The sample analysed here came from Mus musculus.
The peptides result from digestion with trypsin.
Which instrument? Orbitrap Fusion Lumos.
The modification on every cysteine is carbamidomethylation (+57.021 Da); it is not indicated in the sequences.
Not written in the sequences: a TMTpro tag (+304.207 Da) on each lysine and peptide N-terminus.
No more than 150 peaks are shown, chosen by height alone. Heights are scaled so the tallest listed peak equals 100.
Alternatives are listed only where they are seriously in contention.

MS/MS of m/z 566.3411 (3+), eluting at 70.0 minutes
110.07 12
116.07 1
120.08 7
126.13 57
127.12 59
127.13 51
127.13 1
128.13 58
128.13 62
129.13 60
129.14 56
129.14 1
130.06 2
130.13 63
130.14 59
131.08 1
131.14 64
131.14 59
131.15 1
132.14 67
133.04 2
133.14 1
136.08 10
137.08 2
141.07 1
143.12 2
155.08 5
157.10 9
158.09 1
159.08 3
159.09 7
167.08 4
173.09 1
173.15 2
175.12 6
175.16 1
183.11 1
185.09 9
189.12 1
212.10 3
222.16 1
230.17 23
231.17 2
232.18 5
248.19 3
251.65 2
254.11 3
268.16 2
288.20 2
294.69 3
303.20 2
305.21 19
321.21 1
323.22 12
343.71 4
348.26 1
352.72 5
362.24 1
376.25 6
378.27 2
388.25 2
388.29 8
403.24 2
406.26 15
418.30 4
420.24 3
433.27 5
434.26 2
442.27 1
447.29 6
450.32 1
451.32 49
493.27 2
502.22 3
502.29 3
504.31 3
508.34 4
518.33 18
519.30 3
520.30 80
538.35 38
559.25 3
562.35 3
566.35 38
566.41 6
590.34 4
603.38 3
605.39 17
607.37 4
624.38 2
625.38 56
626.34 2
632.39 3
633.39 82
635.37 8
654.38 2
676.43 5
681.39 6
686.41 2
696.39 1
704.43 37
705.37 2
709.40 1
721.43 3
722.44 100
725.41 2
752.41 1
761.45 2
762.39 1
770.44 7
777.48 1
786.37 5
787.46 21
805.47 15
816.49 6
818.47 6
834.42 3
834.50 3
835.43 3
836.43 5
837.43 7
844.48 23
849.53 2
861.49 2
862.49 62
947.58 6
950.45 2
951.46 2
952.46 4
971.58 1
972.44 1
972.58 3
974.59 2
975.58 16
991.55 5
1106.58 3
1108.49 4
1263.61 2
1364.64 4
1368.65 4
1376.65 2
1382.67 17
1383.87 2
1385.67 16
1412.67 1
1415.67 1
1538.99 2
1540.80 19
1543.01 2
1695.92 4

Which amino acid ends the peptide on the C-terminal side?
Residue: lysine (K).

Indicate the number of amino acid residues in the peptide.
The peptide is 11 residues long.

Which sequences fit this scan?
TNLATGLPSSK (secure, 99%)

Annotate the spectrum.
tag reporter (126.13), tag reporter (127.12), tag reporter (127.13), tag reporter (127.13), tag reporter (128.13), tag reporter (128.13), tag reporter (129.13), tag reporter (129.14), tag reporter (129.14), tag reporter (130.13), tag reporter (130.14), internal TG-CO (131.08), tag reporter (131.14), tag reporter (131.14), tag reporter (131.15), tag reporter (132.14), tag reporter (133.14), internal TG-H2O (141.07), internal AT-H2O (155.08), internal PS-CO (157.10), internal TG (159.08), internal PS-H2O (167.08), internal AT (173.09), internal PS (185.09), internal GLP (268.16), cleaved tag (305.21), y4-H2O^2+ (352.72), a1 (378.27), b1 (406.26), y1 (451.32), b2-H2O (502.29), b2 (520.30), y2 (538.35), a3 (605.39), y3-H2O (607.37), y3 (625.38), b3 (633.39), a4 (676.43), b4-H2O (686.41), b4 (704.43), y4 (722.44), a5 (777.48), b5-H2O (787.46), b5 (805.47), a6 (834.50), b6-H2O (844.48), b6 (862.49), a7 (947.58), b7 (975.58)

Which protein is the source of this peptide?
Transmembrane protein 230 (Tmem230, Q8CIB6), residues 6 to 16.

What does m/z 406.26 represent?
The signal at m/z 406.26 is annotated b1: the first residue (T), charge 1+.

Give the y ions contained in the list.
y1, y2, y3 and y4.

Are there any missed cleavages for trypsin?
Zero missed sites.